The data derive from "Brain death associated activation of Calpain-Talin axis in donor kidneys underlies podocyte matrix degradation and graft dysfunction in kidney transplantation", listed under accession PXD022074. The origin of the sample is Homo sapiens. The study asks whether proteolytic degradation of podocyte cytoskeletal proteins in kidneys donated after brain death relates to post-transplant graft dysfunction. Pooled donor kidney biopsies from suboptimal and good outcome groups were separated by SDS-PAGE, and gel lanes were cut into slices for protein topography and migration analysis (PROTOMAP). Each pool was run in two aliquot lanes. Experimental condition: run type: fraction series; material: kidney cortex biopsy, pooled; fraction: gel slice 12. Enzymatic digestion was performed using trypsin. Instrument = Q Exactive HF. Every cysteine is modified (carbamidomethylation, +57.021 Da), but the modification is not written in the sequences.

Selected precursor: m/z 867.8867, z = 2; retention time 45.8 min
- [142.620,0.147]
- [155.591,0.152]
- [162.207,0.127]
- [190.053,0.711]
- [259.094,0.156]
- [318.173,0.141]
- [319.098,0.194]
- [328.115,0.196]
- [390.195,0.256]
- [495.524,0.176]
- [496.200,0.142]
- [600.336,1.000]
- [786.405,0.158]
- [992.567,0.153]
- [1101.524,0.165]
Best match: [Acetyl]-M[Oxidation]EESVNQMQPLNEK (confidence 0.90)
Calculated monoisotopic mass: 1733.7600 Da; Precursor error: -0.7 ppm; Share of listed intensity explained: 64%; Bonds covered: 5 of 13; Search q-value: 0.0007; Protein: RNA-binding protein RO60 (RO60, P10155); Precursor neutral mass: 1733.759 Da
Labelled peaks: 190.053 -> b1, 259.094 -> internal EE, 319.098 -> b2, 390.195 -> y3, 600.336 -> y5, 1101.524 -> y9